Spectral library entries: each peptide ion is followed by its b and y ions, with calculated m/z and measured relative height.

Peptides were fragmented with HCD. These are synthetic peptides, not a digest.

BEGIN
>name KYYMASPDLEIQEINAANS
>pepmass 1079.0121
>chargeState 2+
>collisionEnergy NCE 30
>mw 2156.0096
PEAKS
MZ=220.093; RelativeIntensity=53; id=y2
MZ=291.130; RelativeIntensity=23; id=y3
MZ=292.166; RelativeIntensity=12; id=b2
MZ=362.167; RelativeIntensity=16; id=y4
MZ=476.210; RelativeIntensity=25; id=y5
MZ=535.255; RelativeIntensity=3; id=b9^2+
MZ=586.269; RelativeIntensity=34; id=b4
MZ=589.294; RelativeIntensity=10; id=y6
MZ=599.776; RelativeIntensity=16; id=b10^2+
MZ=656.318; RelativeIntensity=18; id=b11^2+
MZ=657.307; RelativeIntensity=70; id=b5
MZ=718.337; RelativeIntensity=4; id=y7
MZ=720.347; RelativeIntensity=17; id=b12^2+
MZ=744.339; RelativeIntensity=100; id=b6
MZ=784.869; RelativeIntensity=52; id=b13^2+
MZ=841.391; RelativeIntensity=11; id=b7
MZ=846.395; RelativeIntensity=9; id=y8
MZ=898.432; RelativeIntensity=8; id=b15^2+
MZ=933.951; RelativeIntensity=69; id=b16^2+
MZ=956.418; RelativeIntensity=26; id=b8
MZ=959.479; RelativeIntensity=3; id=y9
MZ=969.469; RelativeIntensity=5; id=b17^2+
MZ=1069.502; RelativeIntensity=34; id=b9
MZ=1198.545; RelativeIntensity=77; id=b10
MZ=1311.629; RelativeIntensity=48; id=b11
MZ=1413.686; RelativeIntensity=6; id=y13
MZ=1439.688; RelativeIntensity=12; id=b12
MZ=1568.730; RelativeIntensity=5; id=b13
END

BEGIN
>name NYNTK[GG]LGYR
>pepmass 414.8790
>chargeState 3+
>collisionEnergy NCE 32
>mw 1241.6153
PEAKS
MZ=175.119; RelativeIntensity=21; id=y1
MZ=198.106; RelativeIntensity=1; id=y3^2+
MZ=278.114; RelativeIntensity=13; id=b2
MZ=338.182; RelativeIntensity=11; id=y2
MZ=375.716; RelativeIntensity=2; id=y5^2+
MZ=392.156; RelativeIntensity=2; id=b3
MZ=395.204; RelativeIntensity=100; id=y3
MZ=426.240; RelativeIntensity=5; id=y6^2+
MZ=493.204; RelativeIntensity=3; id=b4
MZ=508.288; RelativeIntensity=90; id=y4
MZ=564.793; RelativeIntensity=1; id=y8^2+
MZ=750.426; RelativeIntensity=10; id=y5
MZ=851.473; RelativeIntensity=8; id=y6
MZ=965.516; RelativeIntensity=2; id=y7
END

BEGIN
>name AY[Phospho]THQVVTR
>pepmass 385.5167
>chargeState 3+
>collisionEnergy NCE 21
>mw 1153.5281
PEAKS
MZ=175.119; RelativeIntensity=5; id=y1
MZ=188.121; RelativeIntensity=3; id=y3^2+
MZ=276.167; RelativeIntensity=18; id=y2
MZ=277.094; RelativeIntensity=8; id=b4^2+
MZ=301.685; RelativeIntensity=8; id=y5^2+
MZ=315.074; RelativeIntensity=22; id=b2
MZ=341.123; RelativeIntensity=51; id=b5^2+
MZ=370.214; RelativeIntensity=15; id=y6^2+
MZ=375.235; RelativeIntensity=51; id=y3
MZ=390.657; RelativeIntensity=12; id=b6^2+
MZ=416.122; RelativeIntensity=3; id=b3
MZ=420.738; RelativeIntensity=92; id=y7^2+
MZ=474.303; RelativeIntensity=43; id=y4
MZ=542.253; RelativeIntensity=100; id=y8^2+
MZ=553.181; RelativeIntensity=31; id=b4
MZ=602.362; RelativeIntensity=23; id=y5
MZ=681.239; RelativeIntensity=11; id=b5
MZ=780.308; RelativeIntensity=4; id=b6
END

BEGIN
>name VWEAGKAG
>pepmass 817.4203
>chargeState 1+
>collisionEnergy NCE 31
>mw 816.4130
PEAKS
MZ=275.171; RelativeIntensity=32; id=y3
MZ=286.155; RelativeIntensity=100; id=b2
MZ=332.193; RelativeIntensity=43; id=y4
MZ=403.230; RelativeIntensity=57; id=y5
MZ=415.198; RelativeIntensity=78; id=b3
MZ=486.235; RelativeIntensity=27; id=b4
MZ=532.273; RelativeIntensity=25; id=y6
MZ=543.256; RelativeIntensity=22; id=b5
MZ=671.351; RelativeIntensity=9; id=b6
MZ=718.352; RelativeIntensity=14; id=y7
MZ=742.388; RelativeIntensity=55; id=b7
END

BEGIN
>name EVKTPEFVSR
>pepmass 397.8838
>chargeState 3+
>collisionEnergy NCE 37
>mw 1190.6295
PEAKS
MZ=175.119; RelativeIntensity=75; id=y1
MZ=181.113; RelativeIntensity=2; id=y3^2+
MZ=229.118; RelativeIntensity=2; id=b2
MZ=254.648; RelativeIntensity=7; id=y4^2+
MZ=262.151; RelativeIntensity=84; id=y2
MZ=357.213; RelativeIntensity=5; id=b3
MZ=361.219; RelativeIntensity=100; id=y3
MZ=367.695; RelativeIntensity=2; id=y6^2+
MZ=458.261; RelativeIntensity=15; id=b4
MZ=508.288; RelativeIntensity=97; id=y4
MZ=637.330; RelativeIntensity=16; id=y5
MZ=684.356; RelativeIntensity=2; id=b6
MZ=734.383; RelativeIntensity=16; id=y6
MZ=835.431; RelativeIntensity=3; id=y7
END

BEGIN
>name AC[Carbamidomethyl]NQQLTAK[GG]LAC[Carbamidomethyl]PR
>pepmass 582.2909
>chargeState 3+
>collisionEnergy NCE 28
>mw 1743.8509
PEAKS
MZ=175.119; RelativeIntensity=7; id=y1
MZ=232.075; RelativeIntensity=42; id=b2
MZ=272.172; RelativeIntensity=29; id=y2
MZ=308.665; RelativeIntensity=2; id=y5^2+
MZ=346.118; RelativeIntensity=4; id=b3
MZ=429.734; RelativeIntensity=35; id=y6^2+
MZ=432.202; RelativeIntensity=47; id=y3
MZ=465.253; RelativeIntensity=28; id=y7^2+
MZ=474.177; RelativeIntensity=8; id=b4
MZ=503.239; RelativeIntensity=100; id=y4
MZ=515.777; RelativeIntensity=29; id=y8^2+
MZ=565.275; RelativeIntensity=7; id=b9^2+
MZ=572.319; RelativeIntensity=12; id=y9^2+
MZ=602.235; RelativeIntensity=16; id=b5
MZ=616.324; RelativeIntensity=91; id=y5
MZ=636.348; RelativeIntensity=9; id=y10^2+
MZ=657.335; RelativeIntensity=2; id=b11^2+
MZ=700.377; RelativeIntensity=16; id=y11^2+
MZ=715.319; RelativeIntensity=10; id=b6
MZ=757.399; RelativeIntensity=39; id=y12^2+
MZ=816.367; RelativeIntensity=6; id=b7
MZ=837.414; RelativeIntensity=4; id=y13^2+
MZ=858.461; RelativeIntensity=29; id=y6
MZ=887.404; RelativeIntensity=5; id=b8
MZ=929.499; RelativeIntensity=23; id=y7
MZ=1030.546; RelativeIntensity=27; id=y8
MZ=1129.542; RelativeIntensity=2; id=b9
MZ=1143.630; RelativeIntensity=9; id=y9
MZ=1242.626; RelativeIntensity=2; id=b10
MZ=1271.689; RelativeIntensity=7; id=y10
END

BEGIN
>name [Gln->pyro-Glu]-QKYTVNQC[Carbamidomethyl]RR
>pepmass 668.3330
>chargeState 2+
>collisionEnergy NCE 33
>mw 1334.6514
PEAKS
MZ=175.119; RelativeIntensity=100; id=y1
MZ=240.134; RelativeIntensity=92; id=b2
MZ=403.198; RelativeIntensity=58; id=b3
MZ=416.714; RelativeIntensity=19; id=y6^2+
MZ=467.238; RelativeIntensity=22; id=y7^2+
MZ=504.245; RelativeIntensity=39; id=b4
MZ=548.769; RelativeIntensity=36; id=y8^2+
MZ=603.314; RelativeIntensity=21; id=b5
MZ=733.352; RelativeIntensity=21; id=y5
MZ=1161.547; RelativeIntensity=18; id=b9
END

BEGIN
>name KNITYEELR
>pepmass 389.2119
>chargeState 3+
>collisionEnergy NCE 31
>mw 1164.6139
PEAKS
MZ=175.119; RelativeIntensity=100; id=y1
MZ=243.145; RelativeIntensity=26; id=b2
MZ=288.203; RelativeIntensity=96; id=y2
MZ=356.229; RelativeIntensity=20; id=b3
MZ=417.246; RelativeIntensity=75; id=y3
MZ=457.277; RelativeIntensity=26; id=b4
MZ=546.288; RelativeIntensity=84; id=y4
MZ=620.340; RelativeIntensity=21; id=b5
MZ=709.352; RelativeIntensity=25; id=y5
END

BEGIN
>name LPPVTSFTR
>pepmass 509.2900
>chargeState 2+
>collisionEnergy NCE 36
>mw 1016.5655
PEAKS
MZ=175.119; RelativeIntensity=4; id=y1
MZ=211.144; RelativeIntensity=8; id=b2
MZ=404.222; RelativeIntensity=13; id=y7^2+
MZ=423.235; RelativeIntensity=2; id=y3
MZ=452.748; RelativeIntensity=32; id=y8^2+
MZ=510.267; RelativeIntensity=4; id=y4
MZ=611.315; RelativeIntensity=23; id=y5
MZ=710.383; RelativeIntensity=11; id=y6
MZ=807.436; RelativeIntensity=100; id=y7
MZ=904.489; RelativeIntensity=3; id=y8
END

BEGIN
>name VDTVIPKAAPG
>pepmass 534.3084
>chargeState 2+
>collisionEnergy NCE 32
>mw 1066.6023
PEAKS
MZ=173.092; RelativeIntensity=61; id=y2
MZ=215.103; RelativeIntensity=31; id=b2
MZ=244.129; RelativeIntensity=5; id=y3
MZ=316.150; RelativeIntensity=40; id=b3
MZ=327.203; RelativeIntensity=4; id=y7^2+
MZ=415.219; RelativeIntensity=15; id=b4
MZ=443.261; RelativeIntensity=5; id=y5
MZ=528.303; RelativeIntensity=3; id=b5
MZ=540.314; RelativeIntensity=100; id=y6
MZ=653.398; RelativeIntensity=44; id=y7
MZ=752.466; RelativeIntensity=7; id=y8
MZ=824.488; RelativeIntensity=3; id=b8
MZ=853.514; RelativeIntensity=7; id=y9
MZ=895.525; RelativeIntensity=11; id=b9
MZ=968.541; RelativeIntensity=5; id=y10
END

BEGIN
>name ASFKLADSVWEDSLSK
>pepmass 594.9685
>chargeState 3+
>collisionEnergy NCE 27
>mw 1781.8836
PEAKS
MZ=147.113; RelativeIntensity=4; id=y1
MZ=159.076; RelativeIntensity=4; id=b2
MZ=234.145; RelativeIntensity=7; id=y2
MZ=347.229; RelativeIntensity=2; id=y3
MZ=410.714; RelativeIntensity=6; id=b8^2+
MZ=432.709; RelativeIntensity=36; id=y7^2+
MZ=434.261; RelativeIntensity=7; id=y4
MZ=482.243; RelativeIntensity=2; id=y8^2+
MZ=547.324; RelativeIntensity=3; id=b5
MZ=549.288; RelativeIntensity=25; id=y5
MZ=553.287; RelativeIntensity=4; id=b10^2+
MZ=618.361; RelativeIntensity=5; id=b6
MZ=678.330; RelativeIntensity=50; id=y6
MZ=733.388; RelativeIntensity=8; id=b7
MZ=739.380; RelativeIntensity=1; id=y13^2+
MZ=812.914; RelativeIntensity=4; id=y14^2+
MZ=820.420; RelativeIntensity=41; id=b8
MZ=856.430; RelativeIntensity=2; id=y15^2+
MZ=864.410; RelativeIntensity=100; id=y7
MZ=919.488; RelativeIntensity=30; id=b9
MZ=963.478; RelativeIntensity=3; id=y8
MZ=1105.568; RelativeIntensity=1; id=b10
END